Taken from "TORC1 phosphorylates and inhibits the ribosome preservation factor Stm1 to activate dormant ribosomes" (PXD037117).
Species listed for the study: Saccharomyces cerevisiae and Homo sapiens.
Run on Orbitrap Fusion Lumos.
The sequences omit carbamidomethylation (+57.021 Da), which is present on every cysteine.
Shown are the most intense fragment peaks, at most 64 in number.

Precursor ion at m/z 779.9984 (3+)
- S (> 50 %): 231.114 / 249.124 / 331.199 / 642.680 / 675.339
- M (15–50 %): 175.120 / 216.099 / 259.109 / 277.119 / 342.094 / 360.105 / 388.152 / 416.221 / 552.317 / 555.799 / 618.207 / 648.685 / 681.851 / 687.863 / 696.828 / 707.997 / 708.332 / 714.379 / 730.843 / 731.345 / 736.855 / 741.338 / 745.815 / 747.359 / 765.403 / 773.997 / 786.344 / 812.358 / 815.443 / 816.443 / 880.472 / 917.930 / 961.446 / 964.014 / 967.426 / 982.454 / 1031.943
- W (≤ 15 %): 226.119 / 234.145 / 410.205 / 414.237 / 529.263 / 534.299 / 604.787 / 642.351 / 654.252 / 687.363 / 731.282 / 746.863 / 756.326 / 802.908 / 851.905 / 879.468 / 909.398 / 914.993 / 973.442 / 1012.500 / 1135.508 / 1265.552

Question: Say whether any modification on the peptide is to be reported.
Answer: Yes, record phosphorylation on T17.

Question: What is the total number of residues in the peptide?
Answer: 20 amino acid residues.

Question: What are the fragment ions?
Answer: 234.145 [y2], 331.199 [y3], 812.358 [y7], 745.815 [y13++], 909.398 [y16++], 277.119 [b2], 414.237 [y4-H3PO4], 529.263 [y5-H3PO4], 714.379 [y7-H3PO4], 961.446 [y9-H3PO4], 1135.508 [y11-H3PO4], 696.828 [y13-H3PO4++], 786.344 [y14-H2O++], 802.908 [y15-H3PO4++], 917.930 [y17-H3PO4++], 982.454 [y18-H3PO4++], 259.109 [b2-H2O], 388.152 [b3-H2O], 618.207 [b5-H2O], 249.124 [a2], 773.997 [precursor-H2O+++], 342.094 [int EDD-H2O], 360.105 [int EDD]

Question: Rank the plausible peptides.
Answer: EFEDDLVKESSSCGKDT(+79.97)PSK
How sure: 98%

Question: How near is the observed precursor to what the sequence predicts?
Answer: +0.6 ppm, based on a calculated m/z of 779.9979.

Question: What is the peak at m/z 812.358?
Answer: The peak at m/z 812.358 is y7: the last 7 residues (GKDTPSK), charge 1+.